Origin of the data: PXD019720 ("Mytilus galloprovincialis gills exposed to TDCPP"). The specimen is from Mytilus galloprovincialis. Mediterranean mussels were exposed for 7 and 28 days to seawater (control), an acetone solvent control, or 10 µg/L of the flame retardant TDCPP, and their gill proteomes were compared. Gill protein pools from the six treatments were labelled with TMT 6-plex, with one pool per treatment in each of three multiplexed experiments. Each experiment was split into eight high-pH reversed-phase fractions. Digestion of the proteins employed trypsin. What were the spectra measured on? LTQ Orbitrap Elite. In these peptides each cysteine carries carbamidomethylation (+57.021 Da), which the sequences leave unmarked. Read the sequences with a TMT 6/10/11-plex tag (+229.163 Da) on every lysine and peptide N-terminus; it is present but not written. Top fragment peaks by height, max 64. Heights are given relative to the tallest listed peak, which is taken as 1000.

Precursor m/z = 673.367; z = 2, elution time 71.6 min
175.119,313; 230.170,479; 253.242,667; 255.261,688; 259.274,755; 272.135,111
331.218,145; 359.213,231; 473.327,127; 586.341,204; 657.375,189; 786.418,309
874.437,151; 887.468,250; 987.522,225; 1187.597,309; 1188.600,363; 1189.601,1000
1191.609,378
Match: ELNAETVANR
Match probability: 0.99
Other contenders: n/a
Formula: C53[13C]4H97N16[15N]O20
Monoisotopic mass: 1344.7200 Da
Cleavages seen: 7 of 9
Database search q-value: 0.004
Stretches of unproven order: V7-N9
Ion assignments: 230.170 = whole tag; 175.119 = y1; 786.418 = b5; 887.468 = b6; 359.213 = b1; 987.522 = y9; 586.341 = b3; 657.375 = b4; 874.437 = y8; 331.218 = a1; 272.135 = y2-17